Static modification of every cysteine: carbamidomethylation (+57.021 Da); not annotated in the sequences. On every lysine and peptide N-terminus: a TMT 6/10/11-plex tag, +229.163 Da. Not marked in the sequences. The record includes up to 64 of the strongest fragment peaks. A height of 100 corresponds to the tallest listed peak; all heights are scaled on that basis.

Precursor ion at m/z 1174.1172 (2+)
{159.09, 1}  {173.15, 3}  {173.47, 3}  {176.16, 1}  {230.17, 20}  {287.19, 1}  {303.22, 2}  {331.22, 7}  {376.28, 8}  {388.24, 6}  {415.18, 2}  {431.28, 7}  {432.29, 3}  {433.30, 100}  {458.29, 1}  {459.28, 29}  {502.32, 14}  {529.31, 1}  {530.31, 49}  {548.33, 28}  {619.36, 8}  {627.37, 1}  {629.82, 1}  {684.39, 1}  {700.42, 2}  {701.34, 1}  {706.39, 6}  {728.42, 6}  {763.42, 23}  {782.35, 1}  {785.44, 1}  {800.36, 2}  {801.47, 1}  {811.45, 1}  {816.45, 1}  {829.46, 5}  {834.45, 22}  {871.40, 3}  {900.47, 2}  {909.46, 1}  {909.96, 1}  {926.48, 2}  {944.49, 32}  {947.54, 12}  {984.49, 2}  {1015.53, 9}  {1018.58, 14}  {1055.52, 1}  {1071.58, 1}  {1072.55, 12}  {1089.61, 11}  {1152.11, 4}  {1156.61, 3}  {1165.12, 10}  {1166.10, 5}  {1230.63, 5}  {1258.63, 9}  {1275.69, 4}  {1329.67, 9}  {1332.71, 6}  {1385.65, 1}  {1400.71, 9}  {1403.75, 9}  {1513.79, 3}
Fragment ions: {"y2": 433.30, "b4": 530.31, "b8": 944.49, "b3": 459.28, "y3": 548.33, "y6": 763.42, "y7": 834.45, "intact tag": 230.17, "y9": 1018.58, "a4": 502.32, "y8": 947.54, "b10": 1072.55, "y10": 1089.61, "precursor-H2O²⁺": 1165.12, "b9": 1015.53, "b12": 1329.67, "b11": 1258.63, "y13": 1403.75, "b13": 1400.71, "y4": 619.36, "y1": 376.28, "b1": 331.22, "a3": 431.28, "y12": 1332.71, "b2": 388.24, "y5": 706.39, "b6": 728.42, "a11": 1230.63, "b7": 829.46, "y11": 1275.69, "b14": 1513.79, "PTTD internal": 415.18, "y17-H2O²⁺": 900.47, "a1": 303.22, "b8-H2O": 926.48, "a6": 700.42, "b5": 627.37, "y17²⁺+i": 909.96, "Imm-W": 159.09, "a7": 801.47, "y7-H2O": 816.45, "b7-H2O": 811.45, "y17²⁺": 909.46}
Interpretation: TGAAPTTDAGWAALAGSAN[+0.9840]GK, 99%
Molecular formula: C96[13C]8H165N25[15N]2O34; Error: -1.0 ppm; Bond coverage: 20 of 20; Measured neutral mass: 2346.220 Da

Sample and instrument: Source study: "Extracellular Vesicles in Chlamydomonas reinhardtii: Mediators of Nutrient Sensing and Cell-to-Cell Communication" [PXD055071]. The analysed material came from Chlamydomonas reinhardtii. Sample conditions: material: extracellular vesicles from culture medium. Protease: trypsin. Run on Orbitrap Fusion, fragmented with HCD.